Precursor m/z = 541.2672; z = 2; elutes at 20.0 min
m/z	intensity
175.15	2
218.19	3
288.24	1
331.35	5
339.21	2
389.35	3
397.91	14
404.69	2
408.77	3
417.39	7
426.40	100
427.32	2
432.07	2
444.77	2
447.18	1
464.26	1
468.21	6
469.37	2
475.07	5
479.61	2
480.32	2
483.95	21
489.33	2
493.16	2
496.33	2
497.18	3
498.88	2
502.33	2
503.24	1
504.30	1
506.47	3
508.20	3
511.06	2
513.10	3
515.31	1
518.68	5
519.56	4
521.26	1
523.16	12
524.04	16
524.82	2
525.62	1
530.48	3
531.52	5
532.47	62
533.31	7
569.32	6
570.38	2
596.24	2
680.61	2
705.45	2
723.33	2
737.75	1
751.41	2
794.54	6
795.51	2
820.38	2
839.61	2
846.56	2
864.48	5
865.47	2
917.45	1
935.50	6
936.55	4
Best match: DDGPQTHLAK (confident, 99%)
Molecular formula: C45H72N14O17
Explained intensity: 62%
Bonds covered: 7 of 9
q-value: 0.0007
Protein: Phospho-N-acetylmuramoyl-pentapeptide-transferase (mraY, Q182Y8)
Location: 41-50
Stretches of unproven order: P4-Q5, T6-H7
Explained peaks: 218.19 y2 +AK; 331.35 y3 +L; 569.32 y5 +TH; 794.54 y7 +PQ; 397.91 y7^2; 426.40 y8^2 +G; 483.95 y9^2 +D; 751.41 b7; 864.48 b8 +L; 935.50 b9 +A; 532.47 parent-H2O^2; 570.38 y5 iso1; 795.51 y7 iso1; 865.47 b8 iso1; 936.55 b9 iso1

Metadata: Derived from Clostridioides difficile 050-P50-2011. Sample details: material: cells (cytoplasmic proteome); genotype: wild type; treatment: high iron; dose: 15 µM iron; time: exponential growth phase; medium: Clostridium difficile minimal medium (CDMM). The enzyme used for digestion was trypsin. Recorded with CID fragmentation (instrument: LTQ Orbitrap Elite). Low-resolution MS/MS; allow 0.5 m/z on fragment masses.